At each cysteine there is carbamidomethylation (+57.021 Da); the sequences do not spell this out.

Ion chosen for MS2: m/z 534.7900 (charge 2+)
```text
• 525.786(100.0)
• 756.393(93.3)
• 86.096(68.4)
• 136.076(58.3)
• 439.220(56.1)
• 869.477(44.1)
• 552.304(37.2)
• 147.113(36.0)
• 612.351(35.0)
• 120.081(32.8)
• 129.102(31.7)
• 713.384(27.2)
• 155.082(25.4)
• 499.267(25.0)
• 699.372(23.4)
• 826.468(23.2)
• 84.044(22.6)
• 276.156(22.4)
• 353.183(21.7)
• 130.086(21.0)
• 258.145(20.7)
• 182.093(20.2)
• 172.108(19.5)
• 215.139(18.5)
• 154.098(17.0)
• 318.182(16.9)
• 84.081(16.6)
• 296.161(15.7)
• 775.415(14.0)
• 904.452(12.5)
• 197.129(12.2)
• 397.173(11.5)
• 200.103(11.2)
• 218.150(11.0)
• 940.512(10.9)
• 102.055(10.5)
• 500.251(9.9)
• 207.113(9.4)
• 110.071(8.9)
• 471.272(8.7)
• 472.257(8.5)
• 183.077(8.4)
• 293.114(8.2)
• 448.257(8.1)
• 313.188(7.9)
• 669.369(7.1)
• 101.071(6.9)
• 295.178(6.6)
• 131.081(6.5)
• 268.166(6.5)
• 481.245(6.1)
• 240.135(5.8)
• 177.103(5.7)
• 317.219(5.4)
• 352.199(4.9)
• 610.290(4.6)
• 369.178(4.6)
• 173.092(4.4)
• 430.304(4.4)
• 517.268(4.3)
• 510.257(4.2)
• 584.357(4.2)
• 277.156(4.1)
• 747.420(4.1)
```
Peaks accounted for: 84.044 -> imm. E-H2O | 84.081 -> imm. K-NH3 | 86.096 -> imm. L/I | 101.071 -> a1 | 102.055 -> imm. E | 120.081 -> imm. F | 129.102 -> y1-H2O | 130.086 -> y1-NH3 | 136.076 -> imm. Y | 147.113 -> y1 | 172.108 -> a2 | 182.093 -> b2-H2O | 183.077 -> b2-NH3 | 200.103 -> b2 | 258.145 -> y2-H2O | 276.156 -> y2 | 277.156 -> int. IY | 293.114 -> int. YE | 295.178 -> b3-H2O | 296.161 -> b3-NH3 | 313.188 -> b3 | 318.182 -> int. LGF | 352.199 -> b4-H2O | 353.183 -> b4-NH3 | 439.220 -> y3 | 481.245 -> int. GFIY | 499.267 -> b5-H2O | 500.251 -> b5-NH3 | 525.786 -> parent-H2O++ | 552.304 -> y4 | 612.351 -> b6-H2O | 699.372 -> y5 | 756.393 -> y6 | 775.415 -> b7-H2O | 869.477 -> y7 | 904.452 -> b8-H2O | 940.512 -> y8
Ranking:
* QALGFIYEK (prob. 99%)
Elemental formula: C51H77N11O14; Precursor error: +0.3 ppm; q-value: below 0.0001; Source protein: Large ribosomal subunit protein bL17c (KIW84_054175, A0A9D5AH55); Residues: 166-174; Protein's organism: Pisum sativum

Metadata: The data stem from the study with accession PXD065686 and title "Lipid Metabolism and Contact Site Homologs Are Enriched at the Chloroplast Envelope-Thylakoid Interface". Derived from Lathyrus oleraceus. Sample conditions: material: chloroplast membrane fraction; extract: sucrose gradient membrane fraction, in-gel tryptic digest. For digestion, trypsin was used. Acquisition instrument: Orbitrap Eclipse.